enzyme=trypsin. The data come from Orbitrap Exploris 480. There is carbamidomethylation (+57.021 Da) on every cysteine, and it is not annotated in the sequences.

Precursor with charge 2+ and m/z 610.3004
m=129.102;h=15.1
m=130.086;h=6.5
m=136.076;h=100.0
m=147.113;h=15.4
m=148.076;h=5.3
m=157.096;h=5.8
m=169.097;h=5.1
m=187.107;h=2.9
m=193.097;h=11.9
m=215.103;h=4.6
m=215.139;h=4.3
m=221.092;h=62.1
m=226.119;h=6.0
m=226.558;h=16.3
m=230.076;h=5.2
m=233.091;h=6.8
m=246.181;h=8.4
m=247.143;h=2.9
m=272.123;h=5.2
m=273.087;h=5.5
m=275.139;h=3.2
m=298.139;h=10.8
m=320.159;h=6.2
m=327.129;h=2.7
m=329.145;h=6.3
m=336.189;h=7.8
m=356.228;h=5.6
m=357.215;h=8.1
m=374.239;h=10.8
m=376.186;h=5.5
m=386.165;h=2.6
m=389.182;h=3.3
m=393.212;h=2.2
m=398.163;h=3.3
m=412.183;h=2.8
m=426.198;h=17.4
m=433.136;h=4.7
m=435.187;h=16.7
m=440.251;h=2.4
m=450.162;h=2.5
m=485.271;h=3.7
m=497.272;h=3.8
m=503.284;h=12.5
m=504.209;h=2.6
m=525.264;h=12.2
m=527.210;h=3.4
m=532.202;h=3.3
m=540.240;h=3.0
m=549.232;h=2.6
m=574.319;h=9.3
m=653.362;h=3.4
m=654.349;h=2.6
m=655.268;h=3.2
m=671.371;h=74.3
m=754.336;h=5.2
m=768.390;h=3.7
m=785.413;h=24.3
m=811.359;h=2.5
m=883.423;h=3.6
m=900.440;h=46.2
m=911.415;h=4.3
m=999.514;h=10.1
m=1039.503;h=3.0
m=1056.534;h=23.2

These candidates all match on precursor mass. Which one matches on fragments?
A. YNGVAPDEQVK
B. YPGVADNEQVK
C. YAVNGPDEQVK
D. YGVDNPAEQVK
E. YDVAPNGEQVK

YGVDNPAEQVK (D).

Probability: 0.99
What each peak is:
mz,ion
147.11,y1
246.18,y2
374.24,y3
503.28,y4
574.32,y5
671.37,y6
336.19,y6(2+)
785.41,y7
393.21,y7(2+)
900.44,y8
999.51,y9
1056.53,y10
221.09,b2
320.16,b3
435.19,b4
549.23,b5
129.10,y1-18
130.09,y1-17
356.23,y3-18
357.22,y3-17
485.27,y4-18
653.36,y6-18
654.35,y6-17
768.39,y7-17
883.42,y8-17
1039.50,y10-17
532.20,b5-17
193.10,a2
157.10,internal GV
169.10,internal PA
187.11,internal VD-28
215.10,internal VD
230.08,internal DN
272.12,internal GVD
298.14,internal PAE
327.13,internal DNP
329.15,internal VDN
386.17,internal GVDN
412.18,internal NPAE
426.20,internal VDNP
525.26,internal PAEQV
136.08,Imm-Y